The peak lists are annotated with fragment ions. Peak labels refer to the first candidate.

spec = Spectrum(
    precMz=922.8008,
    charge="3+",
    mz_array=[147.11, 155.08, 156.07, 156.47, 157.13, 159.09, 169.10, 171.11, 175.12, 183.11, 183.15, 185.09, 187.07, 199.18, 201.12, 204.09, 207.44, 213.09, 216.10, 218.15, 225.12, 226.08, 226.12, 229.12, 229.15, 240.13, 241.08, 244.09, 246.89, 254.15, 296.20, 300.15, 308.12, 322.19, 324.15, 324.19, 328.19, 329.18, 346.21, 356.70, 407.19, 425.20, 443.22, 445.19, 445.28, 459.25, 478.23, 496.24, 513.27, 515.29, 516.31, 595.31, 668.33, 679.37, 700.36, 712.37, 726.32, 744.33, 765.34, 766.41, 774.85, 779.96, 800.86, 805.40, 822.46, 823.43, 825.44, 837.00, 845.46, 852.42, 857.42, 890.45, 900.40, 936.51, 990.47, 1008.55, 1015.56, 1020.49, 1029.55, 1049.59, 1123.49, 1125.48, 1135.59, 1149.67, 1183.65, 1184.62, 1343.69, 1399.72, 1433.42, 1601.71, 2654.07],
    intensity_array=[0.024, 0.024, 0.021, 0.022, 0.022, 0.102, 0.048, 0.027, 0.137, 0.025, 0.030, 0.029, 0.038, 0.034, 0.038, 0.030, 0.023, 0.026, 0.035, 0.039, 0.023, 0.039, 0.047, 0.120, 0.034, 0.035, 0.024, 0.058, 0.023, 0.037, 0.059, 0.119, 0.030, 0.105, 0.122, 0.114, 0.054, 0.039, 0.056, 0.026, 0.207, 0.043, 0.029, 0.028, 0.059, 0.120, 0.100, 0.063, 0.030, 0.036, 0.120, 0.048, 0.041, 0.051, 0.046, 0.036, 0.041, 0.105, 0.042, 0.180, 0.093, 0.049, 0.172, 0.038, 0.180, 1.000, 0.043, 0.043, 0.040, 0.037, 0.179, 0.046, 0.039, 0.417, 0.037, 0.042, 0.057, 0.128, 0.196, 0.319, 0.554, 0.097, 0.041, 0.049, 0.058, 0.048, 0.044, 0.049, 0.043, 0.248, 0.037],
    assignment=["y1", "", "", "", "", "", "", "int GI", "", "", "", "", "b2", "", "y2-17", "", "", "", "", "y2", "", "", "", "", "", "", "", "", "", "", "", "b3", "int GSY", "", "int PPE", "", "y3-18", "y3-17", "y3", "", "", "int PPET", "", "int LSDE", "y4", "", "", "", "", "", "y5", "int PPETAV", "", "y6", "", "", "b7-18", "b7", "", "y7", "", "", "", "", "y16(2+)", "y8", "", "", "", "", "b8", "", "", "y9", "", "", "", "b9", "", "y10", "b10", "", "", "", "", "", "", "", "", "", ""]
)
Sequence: EGILSDEIYCPPETAVLLGSYAVQAK
Confidence: 99%
PTMs: none | Theoretical neutral mass: 2765.3833 Da | Protein match: Ezrin (EZR, P15311) | Residues: 108-133 | Measured neutral mass: 2765.381 Da | Residues the ladder does not order: E1-G2, L4-E7, P11-V16

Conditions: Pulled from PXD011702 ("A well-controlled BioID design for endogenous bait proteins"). Source species: Homo sapiens. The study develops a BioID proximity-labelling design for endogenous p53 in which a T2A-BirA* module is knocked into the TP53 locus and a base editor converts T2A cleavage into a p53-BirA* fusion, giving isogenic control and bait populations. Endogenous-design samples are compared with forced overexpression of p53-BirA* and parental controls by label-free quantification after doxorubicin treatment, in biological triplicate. HCT116 cells, doxorubicin 1 µM and biotin 50 µM for 24 h, RIPA lysis, streptavidin bead enrichment of biotinylated proteins, on-bead trypsin digestion, label-free LC-MS/MS on Q Exactive (HCD). Recorded for this sample: strain: HCT116; material: cells; treatment: doxorubicin and biotin; dose: doxorubicin 1 µM; biotin 50 µM; time: 24 h; medium: McCoy's 5A with dialyzed FBS; extract: streptavidin enrichment of biotinylated proteins. The digesting enzyme was trypsin. The instrument in this experiment was Q Exactive. Peaks come from MaxQuant's processed lists, in which most multiply charged fragments are given as 1+.